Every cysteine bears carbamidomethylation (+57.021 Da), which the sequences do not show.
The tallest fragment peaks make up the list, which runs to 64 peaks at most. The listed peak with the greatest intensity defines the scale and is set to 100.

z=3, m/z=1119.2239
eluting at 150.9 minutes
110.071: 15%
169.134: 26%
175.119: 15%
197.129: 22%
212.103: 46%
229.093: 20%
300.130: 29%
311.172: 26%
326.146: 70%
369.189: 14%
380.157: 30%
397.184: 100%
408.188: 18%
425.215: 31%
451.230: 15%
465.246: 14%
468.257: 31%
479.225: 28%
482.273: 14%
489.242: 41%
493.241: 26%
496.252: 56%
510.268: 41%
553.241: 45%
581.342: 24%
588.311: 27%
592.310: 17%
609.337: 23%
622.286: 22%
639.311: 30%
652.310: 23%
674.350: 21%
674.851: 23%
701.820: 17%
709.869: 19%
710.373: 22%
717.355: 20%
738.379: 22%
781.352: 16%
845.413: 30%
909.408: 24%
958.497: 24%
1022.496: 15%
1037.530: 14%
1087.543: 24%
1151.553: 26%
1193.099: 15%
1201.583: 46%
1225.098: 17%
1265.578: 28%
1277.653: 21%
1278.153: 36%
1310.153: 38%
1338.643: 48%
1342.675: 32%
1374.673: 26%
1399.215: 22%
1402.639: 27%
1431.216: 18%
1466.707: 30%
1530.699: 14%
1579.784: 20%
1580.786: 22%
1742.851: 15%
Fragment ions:
y1+ +R	175.119
y5+	553.241
y6+ +V	652.310
y7+ +E	781.352
y8+ +Q	909.408
y9+ +I	1022.496
y11+ +NE	1265.578
y12+ +H	1402.639
y12++	701.820
y13+ +Q	1530.699
b2+ +VP	197.129
b3+ +N	311.172
b4+ +N	425.215
b5+ +A	496.252
b6+ +L	609.337
b7+ +E	738.379
b10+ +GLE	1037.530
y5-CH4SO+	489.242
y6-CH4SO+	588.311
y7-CH4SO+	717.355
y8-CH4SO+	845.413
y9-CH4SO+	958.497
y10-CH4SO+	1087.543
y11-CH4SO+	1201.583
y12-CH4SO+	1338.643
y13-CH4SO+	1466.707
y14-CH4SO+	1579.784
y15-CH4SO+	1742.851
b4-NH3+	408.188
b5-NH3+	479.225
b6-NH3+	592.310
a2+	169.134
a5+	468.257
a6+	581.342
int. NNA	300.130
int. PNN	326.146
int. PNNA	397.184
int. PNNAL	510.268
int. PNNALE	639.311
imm. H	110.071
y14-CH4SO+ isotope	1580.786
Candidate sequences:
#1 VPNNALEGLENLTALYLQHNEIQEVGSSM(ox)R - confident, 99%
Elemental formula: C143H231N41O50S; Calculated monoisotopic mass: 3354.6514 Da; Precursor error: -0.5 ppm; Intensity explained: 69%; Source protein: Fibromodulin (FMOD, Q06828); Position in protein: 191-220; Precursor neutral mass: 3354.650 Da; Stretches of unproven order: V1-P2, G8-E10, N11-L17, N20-E21, G26-M29

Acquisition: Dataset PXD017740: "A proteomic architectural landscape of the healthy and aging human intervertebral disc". Sampled organism(s): Homo sapiens. Spatial proteomics of human lumbar intervertebral discs from a young and an aged cadaver, sampling 11 locations (outer and inner annulus fibrosus, nucleus pulposus and transition zone) across three disc levels to build a reference proteome and describe age-related changes. Sample details: material: intervertebral disc; extract: 4M guanidine hydrochloride extract, tryptic peptides; fraction: high pH reversed-phase fraction 2. For digestion, trypsin was used. Spectra were recorded on Orbitrap Fusion Lumos using HCD fragmentation.